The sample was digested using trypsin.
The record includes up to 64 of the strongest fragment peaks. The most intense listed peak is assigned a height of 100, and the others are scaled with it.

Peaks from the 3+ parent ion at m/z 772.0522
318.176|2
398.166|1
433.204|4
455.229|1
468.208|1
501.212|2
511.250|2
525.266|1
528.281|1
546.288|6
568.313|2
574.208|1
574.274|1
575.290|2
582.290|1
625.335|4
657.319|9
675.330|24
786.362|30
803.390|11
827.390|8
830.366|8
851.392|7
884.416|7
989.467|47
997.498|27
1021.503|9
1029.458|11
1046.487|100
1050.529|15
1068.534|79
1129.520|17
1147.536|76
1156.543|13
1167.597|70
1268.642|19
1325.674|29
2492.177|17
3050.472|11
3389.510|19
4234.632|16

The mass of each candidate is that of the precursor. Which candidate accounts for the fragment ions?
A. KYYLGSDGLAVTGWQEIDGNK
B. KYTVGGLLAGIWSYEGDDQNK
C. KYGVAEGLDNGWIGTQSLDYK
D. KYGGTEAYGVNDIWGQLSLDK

Answer: A
Ion matches (b and y): 19 for A, 0 for B, 0 for C and 0 for D.

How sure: very high, 99%
What each peak is:
* 318.176 = y3 +GNK
* 433.204 = y4 +D
* 546.288 = y5 +I
* 675.330 = y6 +E
* 803.390 = y7 +Q
* 989.467 = y8 +W
* 1046.487 = y9 +G
* 1147.536 = y10 +T
* 574.274 = y10(2+)
* 455.229 = b3 +KYY
* 568.313 = b4 +L
* 625.335 = b5 +G
* 827.390 = b7 +SD
* 884.416 = b8 +G
* 997.498 = b9 +L
* 1068.534 = b10 +A
* 1167.597 = b11 +V
* 1268.642 = b12 +T
* 1325.674 = b13 +G
* 528.281 = y5-H2O
* 657.319 = y6-H2O
* 786.362 = y7-NH3
* 1029.458 = y9-NH3
* 1129.520 = y10-H2O
* 1050.529 = b10-H2O
* 501.212 = int GWQE